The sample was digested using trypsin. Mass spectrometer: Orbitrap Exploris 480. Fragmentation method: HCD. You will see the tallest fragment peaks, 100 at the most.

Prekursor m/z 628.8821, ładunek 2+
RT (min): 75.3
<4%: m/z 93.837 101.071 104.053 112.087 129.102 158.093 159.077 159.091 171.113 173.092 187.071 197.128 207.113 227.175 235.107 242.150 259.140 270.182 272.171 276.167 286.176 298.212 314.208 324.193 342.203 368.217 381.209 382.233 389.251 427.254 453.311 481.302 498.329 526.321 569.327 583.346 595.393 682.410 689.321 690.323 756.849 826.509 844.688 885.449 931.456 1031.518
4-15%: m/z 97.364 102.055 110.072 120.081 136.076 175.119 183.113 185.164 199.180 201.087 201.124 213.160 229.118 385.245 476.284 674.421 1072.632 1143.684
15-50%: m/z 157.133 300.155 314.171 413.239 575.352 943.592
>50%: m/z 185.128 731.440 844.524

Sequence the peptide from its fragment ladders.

The neutral mass of the precursor (m/z 628.8821, 2+) is 1255.750 Da.

y ions: C-terminus first, starting mass water plus a proton (19.018):
y1 175.119: +156.101 = R
y2 276.167: +101.048 = T
y3 389.251: +113.084 = L/I
y4 476.284: +87.033 = S
y5 575.352: +99.068 = V
y6 674.421: +99.069 = V
y7 731.440: +57.019 = G
y8 844.524: +113.084 = L/I
y9 943.592: +99.068 = V
y10 1072.632: +129.040 = E
The whole peptide (MH+) lies 184.12 above the last y ion, matching a gap that may be A + L/I (this step gives no order)

b-ion ladder, read starting at the N-terminus, from a single proton (1.007):
b2 185.128: +184.121 = a gap that may be A + L/I (this step gives no order)
b3 314.171: +129.043 = E
b4 413.239: +99.068 = V
b5 526.321: +113.082 = L/I
b6 583.346: +57.025 = G
b7 682.410: +99.064 = V

So far the sequence reads [gap 184.121]EVLGVVSLTR, with masses in place of the unread parts. L is written for L/I.

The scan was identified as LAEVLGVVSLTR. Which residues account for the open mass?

LA accounts for the 184.121 gap (calc. 184.121).
Calculated mass 1255.750 Da; observed 1255.750 Da.

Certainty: 99%
Fragment annotation:
  175.12 y(1) +R
  276.17 y(2) +T
  389.25 y(3) +L
  476.28 y(4) +S
  575.35 y(5) +V
  674.42 y(6) +V
  731.44 y(7) +G
  844.52 y(8) +L
  943.59 y(9) +V
  1072.63 y(10) +E
  185.13 b(2) +LA
  314.17 b(3) +E
  413.24 b(4) +V
  526.32 b(5) +L
  583.35 b(6) +G
  682.41 b(7) +V
  158.09 y(1)-NH3
  259.14 y(2)-NH3
  826.51 y(8)-H2O
  157.13 a(2)
  286.18 a(3)
  385.25 a(4)
  498.33 a(5)
  171.11 int LG
  173.09 int AE-CO
  183.11 int SL-H2O
  185.16 int VL-CO
  201.09 int AE
  201.12 int SL
  213.16 int VL
  229.12 int EV
  270.18 int VLG
  300.16 int AEV
  324.19 int EVL-H2O
  342.20 int EVL
  102.06 imm. E
  112.09 imm. R-NH3